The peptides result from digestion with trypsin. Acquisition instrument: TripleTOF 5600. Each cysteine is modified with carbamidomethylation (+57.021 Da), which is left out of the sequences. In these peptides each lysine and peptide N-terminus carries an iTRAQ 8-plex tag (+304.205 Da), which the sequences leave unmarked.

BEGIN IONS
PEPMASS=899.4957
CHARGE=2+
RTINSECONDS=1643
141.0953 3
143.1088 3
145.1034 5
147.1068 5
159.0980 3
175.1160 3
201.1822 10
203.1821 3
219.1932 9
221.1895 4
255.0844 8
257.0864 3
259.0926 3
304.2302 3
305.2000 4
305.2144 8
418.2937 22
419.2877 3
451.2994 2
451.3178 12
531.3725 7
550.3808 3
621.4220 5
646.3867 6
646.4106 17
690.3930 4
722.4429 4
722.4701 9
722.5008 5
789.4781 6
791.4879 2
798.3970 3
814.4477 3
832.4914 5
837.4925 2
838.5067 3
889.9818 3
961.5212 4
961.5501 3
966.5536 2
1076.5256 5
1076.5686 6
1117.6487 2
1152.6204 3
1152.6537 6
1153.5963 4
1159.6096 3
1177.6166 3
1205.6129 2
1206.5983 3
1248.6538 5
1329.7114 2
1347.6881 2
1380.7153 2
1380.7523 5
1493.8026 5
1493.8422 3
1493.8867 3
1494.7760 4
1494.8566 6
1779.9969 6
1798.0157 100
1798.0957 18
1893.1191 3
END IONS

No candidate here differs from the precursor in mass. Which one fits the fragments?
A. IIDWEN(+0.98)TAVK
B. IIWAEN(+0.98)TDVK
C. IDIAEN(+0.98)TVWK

Answer: A

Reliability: 0.99
Matched peaks: {"cleaved tag": 305.2144, "b1": 418.2937, "y1": 451.3178, "b2": 531.3725, "y2": 550.3808, "y3": 621.4220, "b3": 646.4106, "y4": 722.4701, "b4": 832.4914, "y5": 837.4925, "b5": 961.5212, "y6": 966.5536, "b6": 1076.5686, "y7": 1152.6204, "b7-H2O": 1159.6096, "b7": 1177.6166, "b8": 1248.6538, "b9-H2O": 1329.7114, "b9": 1347.6881, "y9": 1380.7153, "precursor": 1798.0157}